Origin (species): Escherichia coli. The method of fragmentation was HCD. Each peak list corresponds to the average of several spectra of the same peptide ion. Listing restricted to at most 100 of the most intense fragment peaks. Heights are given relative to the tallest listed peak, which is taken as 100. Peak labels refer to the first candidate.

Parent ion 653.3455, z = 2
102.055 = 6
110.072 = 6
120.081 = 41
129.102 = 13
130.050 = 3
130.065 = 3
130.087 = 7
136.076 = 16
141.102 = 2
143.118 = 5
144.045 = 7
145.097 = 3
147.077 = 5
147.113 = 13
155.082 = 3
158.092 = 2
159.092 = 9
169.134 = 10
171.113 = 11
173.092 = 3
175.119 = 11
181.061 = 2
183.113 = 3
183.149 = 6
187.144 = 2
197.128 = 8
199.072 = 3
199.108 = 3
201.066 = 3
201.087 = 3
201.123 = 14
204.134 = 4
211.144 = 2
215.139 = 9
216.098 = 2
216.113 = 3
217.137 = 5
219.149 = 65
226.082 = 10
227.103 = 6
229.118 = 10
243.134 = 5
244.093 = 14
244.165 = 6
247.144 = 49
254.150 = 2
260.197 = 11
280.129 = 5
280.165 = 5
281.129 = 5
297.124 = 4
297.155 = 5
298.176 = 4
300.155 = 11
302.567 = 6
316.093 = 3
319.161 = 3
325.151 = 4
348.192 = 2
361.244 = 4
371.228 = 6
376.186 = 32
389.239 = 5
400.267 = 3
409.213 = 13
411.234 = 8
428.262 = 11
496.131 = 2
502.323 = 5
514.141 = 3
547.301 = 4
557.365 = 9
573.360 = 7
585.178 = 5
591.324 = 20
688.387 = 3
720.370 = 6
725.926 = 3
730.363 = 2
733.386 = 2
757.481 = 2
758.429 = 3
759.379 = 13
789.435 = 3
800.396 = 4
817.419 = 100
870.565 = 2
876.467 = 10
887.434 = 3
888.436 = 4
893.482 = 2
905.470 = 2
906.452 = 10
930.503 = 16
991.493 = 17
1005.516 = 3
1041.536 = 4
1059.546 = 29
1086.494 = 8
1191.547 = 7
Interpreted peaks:
175.119 → y1 +R
428.262 → y4 +PGV
591.324 → y5 +Y
720.370 → y6 +E
817.419 → y7 +P
409.213 → y7(2+)
930.503 → y8 +L
1059.546 → y9 +E
247.144 → b2 +FV
376.186 → b3 +E
158.092 → y1-NH3
411.234 → y4-NH3
800.396 → y7-NH3
1041.536 → y9-H2O
219.149 → a2
348.192 → a3
155.082 → int. PG
183.149 → int. LP-CO
199.108 → int. PE-CO
201.123 → int. VE-CO
211.144 → int. LP
215.139 → int. EL-CO
227.103 → int. PE
229.118 → int. VE
243.134 → int. EL
254.150 → int. PGV
102.055 → imm(E)
120.081 → imm(F)
136.076 → imm(Y)
Interpretation: FVELPEYPGVR (confidence 99%)
Formula: C62H92N14O17; Monoisotopic mass: 1304.6765 Da; Intensity explained: 56%